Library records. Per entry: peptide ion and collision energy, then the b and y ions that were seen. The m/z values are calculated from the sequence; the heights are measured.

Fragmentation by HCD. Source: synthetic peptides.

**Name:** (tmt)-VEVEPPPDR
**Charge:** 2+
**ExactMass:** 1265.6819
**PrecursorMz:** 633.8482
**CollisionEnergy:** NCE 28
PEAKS
• 175.119 : 44 <y(1)>
• 329.239 : 13 <b(1)>
• 387.199 : 2 <y(3)>
• 458.281 : 13 <b(2)>
• 484.251 : 2 <y(4)>
• 557.350 : 9 <b(3)>
• 581.304 : 100 <y(5)>
• 686.392 : 98 <b(4)>
• 710.347 : 3 <y(6)>
• 783.445 : 4 <b(5)>
• 809.415 : 5 <y(7)>
• 938.458 : 6 <y(8)>
• 1092.578 : 9 <b(8)>

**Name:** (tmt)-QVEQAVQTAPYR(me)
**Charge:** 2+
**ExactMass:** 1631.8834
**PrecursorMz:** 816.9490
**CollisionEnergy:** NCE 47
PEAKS
• 189.135 : 54 <y(1)>
• 352.198 : 2 <y(2)>
• 358.229 : 100 <b(1)>
• 375.201 : 13 <y(6)^2>
• 449.251 : 11 <y(3)>
• 457.297 : 35 <b(2)>
• 520.288 : 9 <y(4)>
• 586.340 : 40 <b(3)>
• 621.336 : 4 <y(5)>
• 714.398 : 47 <b(4)>
• 749.394 : 2 <y(6)>
• 785.435 : 41 <b(5)>
• 848.462 : 2 <y(7)>
• 884.504 : 11 <b(6)>
• 919.500 : 2 <y(8)>
• 1012.562 : 4 <b(7)>
• 1047.558 : 2 <y(9)>
• 1176.601 : 1 <y(10)>
• 1275.669 : 2 <y(11)>

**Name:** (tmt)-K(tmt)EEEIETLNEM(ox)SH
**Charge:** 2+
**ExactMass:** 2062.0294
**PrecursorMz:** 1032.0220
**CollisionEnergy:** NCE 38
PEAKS
• 156.077 : 100 <y(1)>
• 243.109 : 50 <y(2)>
• 390.144 : 11 <y(3)>
• 519.187 : 5 <y(4)>
• 587.428 : 20 <b(1)>
• 608.845 : 46 <b(6)^2>
• 633.230 : 6 <y(5)>
• 659.369 : 58 <b(7)^2>
• 715.911 : 24 <b(8)^2>
• 772.932 : 40 <b(9)^2>
• 837.454 : 28 <b(10)^2>
• 845.513 : 16 <b(3)>
• 847.361 : 2 <y(7)>
• 974.556 : 42 <b(4)>
• 1087.640 : 21 <b(5)>
• 1216.682 : 27 <b(6)>
• 1317.730 : 19 <b(7)>
• 1430.814 : 8 <b(8)>
• 1544.857 : 10 <b(9)>
• 1673.900 : 4 <b(10)>

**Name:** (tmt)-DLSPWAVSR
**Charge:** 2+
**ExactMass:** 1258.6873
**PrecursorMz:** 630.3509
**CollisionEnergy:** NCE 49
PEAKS
• 175.119 : 57 <y(1)>
• 262.151 : 14 <y(2)>
• 345.197 : 100 <b(1)>
• 361.219 : 6 <y(3)>
• 432.257 : 7 <y(4)>
• 458.281 : 39 <b(2)>
• 545.313 : 87 <b(3)>
• 618.336 : 3 <y(5)>
• 642.366 : 5 <b(4)>
• 715.389 : 7 <y(6)>
• 802.421 : 3 <y(7)>
• 828.445 : 8 <b(5)>
• 899.482 : 3 <b(6)>
• 915.505 : 10 <y(8)>

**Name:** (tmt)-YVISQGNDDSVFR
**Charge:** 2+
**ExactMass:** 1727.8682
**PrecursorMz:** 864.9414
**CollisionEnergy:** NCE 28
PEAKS
• 175.119 : 30 <y(1)>
• 322.187 : 7 <y(2)>
• 393.234 : 70 <b(1)>
• 421.256 : 3 <y(3)>
• 492.302 : 73 <b(2)>
• 508.288 : 100 <y(4)>
• 605.386 : 55 <b(3)>
• 623.315 : 53 <y(5)>
• 692.418 : 17 <b(4)>
• 738.342 : 4 <y(6)>
• 820.477 : 13 <b(5)>
• 852.385 : 4 <y(7)>
• 877.498 : 5 <b(6)>
• 909.406 : 17 <y(8)>
• 991.541 : 4 <b(7)>
• 1037.465 : 6 <y(9)>
• 1106.568 : 19 <b(8)>
• 1124.497 : 28 <y(10)>
• 1221.595 : 29 <b(9)>
• 1237.581 : 20 <y(11)>
• 1308.627 : 5 <b(10)>
• 1336.649 : 15 <y(12)>
• 1407.695 : 4 <b(11)>
• 1554.764 : 3 <b(12)>

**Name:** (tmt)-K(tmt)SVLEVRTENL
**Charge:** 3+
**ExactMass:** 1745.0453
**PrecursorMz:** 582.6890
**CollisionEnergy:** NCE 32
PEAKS
• 246.145 : 12 <y(2)>
• 294.218 : 18 <b(1)^2>
• 337.734 : 24 <b(2)^2>
• 387.268 : 47 <b(3)^2>
• 443.810 : 29 <b(4)^2>
• 508.331 : 100 <b(5)^2>
• 557.865 : 24 <b(6)^2>
• 731.405 : 41 <y(6)>
• 807.983 : 6 <b(10)^2>
• 860.447 : 12 <y(7)>
• 973.531 : 24 <y(8)>
• 1159.632 : 12 <y(10)>

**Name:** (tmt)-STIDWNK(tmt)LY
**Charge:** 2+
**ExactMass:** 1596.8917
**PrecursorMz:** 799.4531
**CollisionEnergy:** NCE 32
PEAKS
• 317.202 : 15 <b(1)>
• 418.250 : 18 <b(2)>
• 531.334 : 15 <b(3)>
• 646.361 : 100 <b(4)>
• 652.374 : 65 <b(7)^2>
• 708.916 : 77 <b(8)^2>
• 766.466 : 19 <y(4)>
• 832.440 : 14 <b(5)>
• 946.483 : 15 <b(6)>
• 952.545 : 78 <y(5)>
• 1067.572 : 26 <y(6)>
• 1180.656 : 12 <y(7)>
• 1281.704 : 13 <y(8)>

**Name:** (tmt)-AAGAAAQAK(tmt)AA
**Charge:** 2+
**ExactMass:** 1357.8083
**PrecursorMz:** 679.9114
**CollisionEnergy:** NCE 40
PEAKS
• 161.092 : 10 <y(2)>
• 301.207 : 100 <b(1)>
• 372.244 : 89 <b(2)>
• 429.266 : 48 <b(3)>
• 430.264 : 17 <y(7)^2>
• 500.303 : 72 <b(4)>
• 518.350 : 48 <y(3)>
• 571.340 : 91 <b(5)>
• 589.387 : 55 <y(4)>
• 599.869 : 76 <b(9)^2>
• 635.388 : 27 <b(10)^2>
• 642.377 : 58 <b(6)>
• 717.446 : 38 <y(5)>
• 770.436 : 76 <b(7)>
• 788.483 : 39 <y(6)>
• 841.473 : 56 <b(8)>
• 859.520 : 33 <y(7)>
• 987.578 : 39 <y(9)>
• 1058.616 : 31 <y(10)>